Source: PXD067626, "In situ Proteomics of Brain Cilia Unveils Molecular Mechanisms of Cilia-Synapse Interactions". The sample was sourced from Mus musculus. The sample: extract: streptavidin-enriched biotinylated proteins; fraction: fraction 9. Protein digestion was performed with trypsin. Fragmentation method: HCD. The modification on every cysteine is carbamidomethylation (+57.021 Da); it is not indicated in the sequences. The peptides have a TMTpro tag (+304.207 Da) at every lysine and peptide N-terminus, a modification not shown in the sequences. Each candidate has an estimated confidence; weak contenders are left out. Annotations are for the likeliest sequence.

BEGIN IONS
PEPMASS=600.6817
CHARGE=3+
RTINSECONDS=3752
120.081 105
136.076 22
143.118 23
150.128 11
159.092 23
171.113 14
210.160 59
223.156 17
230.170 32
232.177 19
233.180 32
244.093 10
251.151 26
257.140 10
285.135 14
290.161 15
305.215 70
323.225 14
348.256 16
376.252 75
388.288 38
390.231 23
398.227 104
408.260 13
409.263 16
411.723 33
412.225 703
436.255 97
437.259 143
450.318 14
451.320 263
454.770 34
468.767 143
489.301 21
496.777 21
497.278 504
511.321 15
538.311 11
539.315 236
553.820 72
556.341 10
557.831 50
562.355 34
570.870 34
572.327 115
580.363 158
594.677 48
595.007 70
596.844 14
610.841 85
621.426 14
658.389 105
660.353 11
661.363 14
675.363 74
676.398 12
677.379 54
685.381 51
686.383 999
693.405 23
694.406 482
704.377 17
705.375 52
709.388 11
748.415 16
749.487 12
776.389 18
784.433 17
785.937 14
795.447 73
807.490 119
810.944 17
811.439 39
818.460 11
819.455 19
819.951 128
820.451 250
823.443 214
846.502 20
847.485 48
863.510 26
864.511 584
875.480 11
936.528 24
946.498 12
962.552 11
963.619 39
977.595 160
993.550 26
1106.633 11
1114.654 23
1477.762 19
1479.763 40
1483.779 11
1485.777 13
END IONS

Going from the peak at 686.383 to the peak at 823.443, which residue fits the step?
A gap of 137.060 fits histidine (H), residue mass 137.059.

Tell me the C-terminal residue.
Lysine, K.

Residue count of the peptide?
Peptide length = 10 residues.

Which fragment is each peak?
451.320 [y1 +K]; 580.363 [y2 +E]; 694.406 [y3 +N]; 807.490 [y4 +I]; 864.511 [y5 +G]; 977.595 [y6 +L]; 489.301 [y6^2]; 1114.654 [y7 +H]; 557.831 [y7^2]; 376.252 [b1 +A]; 539.315 [b2 +Y]; 686.383 [b3 +F]; 823.443 [b4 +H]; 412.225 [b4^2]; 936.528 [b5 +L]; 468.767 [b5^2]; 993.550 [b6 +G]; 497.278 [b6^2]; 1106.633 [b7 +I]; 553.820 [b7^2]; 610.841 [b8^2 +N]; 675.363 [b9^2 +E]; 562.355 [y2-H2O]; 676.398 [y3-H2O]; 677.379 [y3-NH3]; 846.502 [y5-H2O]; 847.485 [y5-NH3]; 704.377 [y9-NH3^2]; 348.256 [a1]; 511.321 [a2]; 658.389 [a3]; 795.447 [a4]; 594.677 [p-H2O^3]; 595.007 [p-NH3^3]; 143.118 [internal LG-CO]; 171.113 [internal LG]; 223.156 [internal HL-CO]; 244.093 [internal NE]; 251.151 [internal HL]; 257.140 [internal FH-CO]; 285.135 [internal FH]; 120.081 [imm. F]; 136.076 [imm. Y]; 305.215 [tag ion]

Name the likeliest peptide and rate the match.
AYFHLGINEK (confidence 99%)

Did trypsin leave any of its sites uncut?
There are none.

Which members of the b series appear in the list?
b1, b2, b3, b4, b5, b6, b7, b8 and b9.

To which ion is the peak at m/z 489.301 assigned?
m/z 489.301 = y6^2; the last 6 residues (LGINEK), charge 2+.